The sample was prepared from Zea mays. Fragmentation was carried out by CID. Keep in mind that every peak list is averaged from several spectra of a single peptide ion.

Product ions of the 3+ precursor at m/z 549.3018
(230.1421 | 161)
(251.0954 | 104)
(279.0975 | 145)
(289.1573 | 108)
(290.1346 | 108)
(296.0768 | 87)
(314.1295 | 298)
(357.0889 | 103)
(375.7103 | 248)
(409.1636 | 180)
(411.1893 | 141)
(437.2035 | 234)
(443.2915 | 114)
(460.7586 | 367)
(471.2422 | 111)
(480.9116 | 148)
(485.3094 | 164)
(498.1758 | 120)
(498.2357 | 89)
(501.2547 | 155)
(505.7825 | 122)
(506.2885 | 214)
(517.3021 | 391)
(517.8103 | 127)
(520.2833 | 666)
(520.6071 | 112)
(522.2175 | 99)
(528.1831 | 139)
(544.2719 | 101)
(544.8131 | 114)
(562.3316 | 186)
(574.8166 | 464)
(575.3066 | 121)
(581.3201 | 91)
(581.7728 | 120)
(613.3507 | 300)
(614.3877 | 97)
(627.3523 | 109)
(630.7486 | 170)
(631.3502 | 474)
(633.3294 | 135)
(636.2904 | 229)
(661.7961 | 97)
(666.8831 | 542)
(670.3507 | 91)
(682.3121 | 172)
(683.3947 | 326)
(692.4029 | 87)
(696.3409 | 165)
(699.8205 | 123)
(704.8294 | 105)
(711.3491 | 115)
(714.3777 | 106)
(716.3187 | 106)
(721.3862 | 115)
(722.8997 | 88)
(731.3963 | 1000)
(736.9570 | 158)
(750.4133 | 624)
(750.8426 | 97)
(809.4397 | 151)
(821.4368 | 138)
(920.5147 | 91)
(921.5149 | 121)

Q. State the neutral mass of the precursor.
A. Take the m/z, subtract 1.00728, multiply what remains by 3, and you get 1644.884 Da.

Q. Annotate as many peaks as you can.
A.
y5: 613.35
y6: 750.41
y6++: 375.71
y8: 920.51
y8++: 460.76
y9++: 517.30
y10++: 574.82
y11++: 631.35
y12++: 666.88
y13++: 731.40
y14+++: 520.28
b3: 314.13
b11++: 581.77
internal GIHE: 437.20
y9++ iso1: 517.81

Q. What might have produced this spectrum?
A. SPEALDIGIHEVLPR, 99%